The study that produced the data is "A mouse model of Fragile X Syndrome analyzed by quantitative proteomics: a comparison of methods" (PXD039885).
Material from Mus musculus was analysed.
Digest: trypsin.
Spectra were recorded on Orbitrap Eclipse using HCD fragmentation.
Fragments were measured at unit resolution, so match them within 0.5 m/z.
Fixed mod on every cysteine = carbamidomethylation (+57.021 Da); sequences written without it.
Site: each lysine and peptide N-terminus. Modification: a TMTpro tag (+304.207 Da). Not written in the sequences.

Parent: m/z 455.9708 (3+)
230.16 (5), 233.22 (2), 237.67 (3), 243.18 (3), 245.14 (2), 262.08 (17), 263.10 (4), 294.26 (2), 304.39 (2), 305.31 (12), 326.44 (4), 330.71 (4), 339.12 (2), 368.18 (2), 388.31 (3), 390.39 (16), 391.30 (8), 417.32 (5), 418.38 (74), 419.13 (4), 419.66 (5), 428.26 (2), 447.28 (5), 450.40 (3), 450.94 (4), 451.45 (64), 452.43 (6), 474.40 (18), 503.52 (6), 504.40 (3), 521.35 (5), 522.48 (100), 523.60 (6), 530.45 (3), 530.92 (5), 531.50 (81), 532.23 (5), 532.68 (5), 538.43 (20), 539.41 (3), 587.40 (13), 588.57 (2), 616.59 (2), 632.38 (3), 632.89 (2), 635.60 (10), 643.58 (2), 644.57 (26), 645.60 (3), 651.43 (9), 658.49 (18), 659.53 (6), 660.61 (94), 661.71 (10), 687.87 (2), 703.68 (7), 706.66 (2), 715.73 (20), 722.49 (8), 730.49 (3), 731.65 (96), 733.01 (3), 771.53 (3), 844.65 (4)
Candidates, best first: {"ILEALAK": "almost certain, 99%"}
Mods: only the fixed ones; Formula: C51[13C]14H114N10[15N]4O16; Mass error: +1.3 ppm; Bonds covered: 5 of 6; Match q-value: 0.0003; From protein: Phosphatidylinositol 3,4,5-trisphosphate-dependent Rac exchanger 2 protein (Prex2, Q3LAC4); Protein positions: 844-850; Measured neutral mass: 1364.891 Da
What each peak is:
y(2)(2+) 262.08
a(1) 390.39
b(1) or y(5)(2+) 418.38
y(1) 451.45
y(1) 13C 452.43
a(2) 503.52
y(2) 522.48
y(2) 13C 523.60
b(2) 531.50
y(3) 635.60
b(3) 660.61
b(3) 13C 661.71
y(4) 706.66
b(4) 731.65
b(5) 844.65